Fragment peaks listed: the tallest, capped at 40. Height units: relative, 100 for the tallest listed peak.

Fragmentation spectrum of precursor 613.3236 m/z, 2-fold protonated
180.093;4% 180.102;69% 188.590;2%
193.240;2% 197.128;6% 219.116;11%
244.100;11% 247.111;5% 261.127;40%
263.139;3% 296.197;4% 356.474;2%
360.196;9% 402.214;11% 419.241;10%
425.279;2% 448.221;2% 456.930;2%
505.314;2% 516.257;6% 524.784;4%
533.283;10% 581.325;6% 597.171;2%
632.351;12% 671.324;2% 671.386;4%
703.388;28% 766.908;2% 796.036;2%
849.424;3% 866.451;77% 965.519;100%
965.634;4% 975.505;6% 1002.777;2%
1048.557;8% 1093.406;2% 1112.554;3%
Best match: IM(ox)VYAVNPFR (prob. 99%)
Modified residues: oxidation on M2
Formula: C57H88N14O14S
Theoretical neutral mass: 1224.6325 Da
Precursor mass error: +0.1 ppm
Explained intensity: 74%
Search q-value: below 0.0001
Order taken from the database: P8-R10
Annotation: b(2)-CH4SO at 197.13 | int M(ox)V-CO at 219.12 | int M(ox)V at 247.11 | b(2) at 261.13 | int VY at 263.14 | b(3)-CH4SO at 296.20 | b(3) at 360.20 | y(3)-NH3 at 402.21 | y(3) at 419.24 | int YAVN at 448.22 | y(4)-NH3 at 516.26 | y(4) at 533.28 | parent-CH4SO 2+ at 581.33 | y(5) at 632.35 | y(6) at 703.39 | y(7)-NH3 at 849.42 | y(7) at 866.45 | y(8) at 965.52 | y(9)-CH4SO at 1048.56 | y(9) at 1112.55

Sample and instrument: Sample organism: Chlorobaculum tepidum TLS. Protease for the digest: trypsin. The spectra were recorded with HCD fragmentation.